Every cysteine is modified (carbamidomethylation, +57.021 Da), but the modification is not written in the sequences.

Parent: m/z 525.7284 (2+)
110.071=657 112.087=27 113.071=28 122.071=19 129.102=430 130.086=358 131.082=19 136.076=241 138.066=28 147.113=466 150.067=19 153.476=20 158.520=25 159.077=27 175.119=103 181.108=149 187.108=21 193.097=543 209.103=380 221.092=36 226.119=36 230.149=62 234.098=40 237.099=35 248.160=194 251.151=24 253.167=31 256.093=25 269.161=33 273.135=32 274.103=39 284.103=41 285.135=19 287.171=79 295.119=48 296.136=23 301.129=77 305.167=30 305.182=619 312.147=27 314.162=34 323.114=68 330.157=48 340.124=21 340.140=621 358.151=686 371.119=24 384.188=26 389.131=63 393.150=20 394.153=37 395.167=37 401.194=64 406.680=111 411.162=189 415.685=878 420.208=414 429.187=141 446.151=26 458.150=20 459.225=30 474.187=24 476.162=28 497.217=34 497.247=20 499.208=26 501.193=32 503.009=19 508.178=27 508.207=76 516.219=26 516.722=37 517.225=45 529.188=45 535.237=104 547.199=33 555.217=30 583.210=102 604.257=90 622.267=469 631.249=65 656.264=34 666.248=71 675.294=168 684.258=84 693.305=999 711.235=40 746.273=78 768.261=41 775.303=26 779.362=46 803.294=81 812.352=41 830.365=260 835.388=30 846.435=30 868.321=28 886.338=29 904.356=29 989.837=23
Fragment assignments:
147.113,y1
248.160,y2
305.182,y3
420.208,y4
535.237,y5
622.267,y6
693.305,y7
830.365,y8
415.685,y8^2
497.217,y9^2
221.092,b2
358.151,b3
429.187,b4
516.219,b5
631.249,b6
746.273,b7
803.294,b8
129.102,y1-H2O
130.086,y1-NH3
230.149,y2-H2O
287.171,y3-H2O
604.257,y6-H2O
675.294,y7-H2O
812.352,y8-H2O
406.680,y8-H2O^2
340.140,b3-H2O
393.150,b8-H2O^2
886.338,b9-H2O
193.097,a2
330.157,a3
401.194,a4
775.303,a8
516.722,parent-H2O^2
131.082,AS-CO internal
159.077,AS internal
181.108,HA-CO internal
209.103,HA internal
256.093,ASD-H2O internal
273.135,YH-CO internal
274.103,ASD internal
296.136,HAS internal
301.129,YH internal
389.131,ASDD internal
411.162,HASD internal
110.071,immonium H
136.076,immonium Y
517.225,parent-H2O^2 iso1
Peptide: GYHASDDGTK [0.99]
Modifications: none
Chemical formula: C43H63N13O18
Theoretical neutral mass: 1049.4414 Da
Share of listed intensity explained: 84%
Backbone bonds with an ion: 9 of 9
From protein: Fibulin-2 (FBLN2, P98095)
Residues: 846-855
Species: Homo sapiens
Observed mass: 1049.442 Da

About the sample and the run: This one is from Homo sapiens. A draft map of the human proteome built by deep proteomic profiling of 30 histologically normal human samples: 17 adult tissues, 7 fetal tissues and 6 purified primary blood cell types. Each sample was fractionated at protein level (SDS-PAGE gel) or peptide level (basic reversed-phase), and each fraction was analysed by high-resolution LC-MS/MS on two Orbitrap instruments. The sample: clinical group: histologically normal; time: adult; material: ovary; extract: SDS-PAGE gel protein fractionation; method: gel fractionation, LTQ Orbitrap Elite; fraction: 06. The protein sample was treated with trypsin for digestion. Fragment ions were generated by HCD.